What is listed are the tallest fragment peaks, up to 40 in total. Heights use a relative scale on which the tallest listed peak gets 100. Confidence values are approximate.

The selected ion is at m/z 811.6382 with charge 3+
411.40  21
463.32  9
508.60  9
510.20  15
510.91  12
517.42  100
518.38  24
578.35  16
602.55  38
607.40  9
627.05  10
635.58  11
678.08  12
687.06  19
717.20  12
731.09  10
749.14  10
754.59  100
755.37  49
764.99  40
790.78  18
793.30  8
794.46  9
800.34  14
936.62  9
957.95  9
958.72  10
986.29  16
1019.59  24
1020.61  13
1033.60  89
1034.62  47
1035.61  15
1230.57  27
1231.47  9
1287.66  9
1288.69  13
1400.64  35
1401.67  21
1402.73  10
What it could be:
#1 GDAC[Carbamidomethyl]DHDDDNDGIPDDKDNC[Propionamide]R - 35%
#2 another sequence or form - 65%
Assignments: y(6)++ (411.40); y(3) (463.32); y(8)++ (517.42); y(4) (578.35); y(10)++ (602.55); b(12)-H2O++ (635.58); y(12)++ (717.20); y(18)+++ (731.09); y(19)+++ (754.59); y(7) (936.62); y(16)++ (957.95); b(18)++ (986.29); y(8) (1033.60); y(8) isotope (1034.62); b(11) (1230.57); b(11) isotope (1231.47); b(12) (1287.66); b(13) (1400.64); b(13) isotope (1401.67)

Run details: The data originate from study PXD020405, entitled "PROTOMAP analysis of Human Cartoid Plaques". Organism: Homo sapiens. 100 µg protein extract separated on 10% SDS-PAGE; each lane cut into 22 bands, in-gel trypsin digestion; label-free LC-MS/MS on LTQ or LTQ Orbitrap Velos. Sample details: material: carotid atherosclerotic plaque tissue; clinical group: carotid atherosclerosis; method: SDS-PAGE in-gel tryptic digest, label-free LC-MS/MS; fraction: gel band 3. Proteins were subjected to digestion with trypsin. Fragmentation technique: CID. The fragment scans are low resolution (about ±0.5 m/z).